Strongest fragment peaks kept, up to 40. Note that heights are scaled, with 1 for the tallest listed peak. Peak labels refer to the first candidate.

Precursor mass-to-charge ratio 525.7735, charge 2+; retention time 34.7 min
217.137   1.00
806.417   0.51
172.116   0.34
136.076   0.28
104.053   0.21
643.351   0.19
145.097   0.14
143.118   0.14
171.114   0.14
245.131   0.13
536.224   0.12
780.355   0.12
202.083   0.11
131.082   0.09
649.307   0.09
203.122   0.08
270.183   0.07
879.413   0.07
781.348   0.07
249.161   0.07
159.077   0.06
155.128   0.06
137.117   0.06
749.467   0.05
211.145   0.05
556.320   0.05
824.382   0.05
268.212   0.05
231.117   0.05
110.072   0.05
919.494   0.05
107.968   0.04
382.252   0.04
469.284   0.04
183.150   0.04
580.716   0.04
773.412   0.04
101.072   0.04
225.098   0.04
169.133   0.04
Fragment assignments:
y1: 155.128
y2: 268.212
y3: 382.252
y4: 469.284
y5: 556.320
y6: 643.351
y7: 806.417
y8: 919.494
b2: 245.131
y1-H2O: 137.117
a2: 217.137
int. SN: 202.083
imm. M: 104.053
imm. Y: 136.076
Candidate peptides: {"MIYSSSNLK(+8)": 0.99}
Formula: C39[13C]6H75N9[15N]2O15S | Monoisotopic mass: 1049.5307 Da | Precursor error: +1.7 ppm | Explained intensity: 57% | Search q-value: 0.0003 | Protein match: RNA-binding protein 27 (RBM27, Q9P2N5) | Protein's organism: Homo sapiens | Observed mass: 1049.532 Da | Residues the ladder does not order: none

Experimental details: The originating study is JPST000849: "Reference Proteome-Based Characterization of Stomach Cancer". Source organism: Homo sapiens. Digestion of the proteins employed trypsin. The instrument in this experiment was Q Exactive; ions were fragmented by HCD.